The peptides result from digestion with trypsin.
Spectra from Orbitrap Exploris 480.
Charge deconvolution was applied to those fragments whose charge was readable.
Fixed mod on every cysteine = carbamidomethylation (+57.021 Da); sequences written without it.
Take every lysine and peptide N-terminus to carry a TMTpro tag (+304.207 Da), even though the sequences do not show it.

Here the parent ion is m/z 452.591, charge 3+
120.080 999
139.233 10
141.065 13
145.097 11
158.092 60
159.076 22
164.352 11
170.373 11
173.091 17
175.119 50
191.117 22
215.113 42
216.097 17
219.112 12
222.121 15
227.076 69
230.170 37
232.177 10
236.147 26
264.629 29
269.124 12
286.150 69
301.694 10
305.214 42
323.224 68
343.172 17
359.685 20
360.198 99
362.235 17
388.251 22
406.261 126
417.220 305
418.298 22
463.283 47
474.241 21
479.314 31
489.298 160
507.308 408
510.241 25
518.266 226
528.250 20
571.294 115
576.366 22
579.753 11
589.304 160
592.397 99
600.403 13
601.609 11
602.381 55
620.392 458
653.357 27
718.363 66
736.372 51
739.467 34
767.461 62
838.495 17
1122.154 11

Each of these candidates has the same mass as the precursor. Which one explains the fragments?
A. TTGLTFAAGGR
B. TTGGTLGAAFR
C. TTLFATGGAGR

It's C: TTLFATGGAGR. b and y ions matched to peaks: 4 for A, 3 for B and 11 for C.

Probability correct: 0.99
Peak labels: 120.080 = F immonium; 141.065 = int(TG-H2O); 145.097 = int(AT-CO); 158.092 = y1-NH3; 159.076 = int(TG); 173.091 = int(AT); 175.119 = y1; 191.117 = int(FA-CO); 215.113 = y2-NH3; 216.097 = int(TGG); 219.112 = int(FA); 286.150 = y3-NH3; 305.214 = intact tag; 343.172 = y4-NH3; 359.685 = y8-H2O 2+; 360.198 = y4; 406.261 = b1; 417.220 = y5; 479.314 = a2; 489.298 = b2-H2O; 507.308 = b2; 518.266 = y6; 571.294 = y7-H2O; 589.304 = y7; 592.397 = a3; 602.381 = b3-H2O; 620.392 = b3; 718.363 = y8-H2O; 736.372 = y8; 739.467 = a4; 767.461 = b4; 838.495 = b5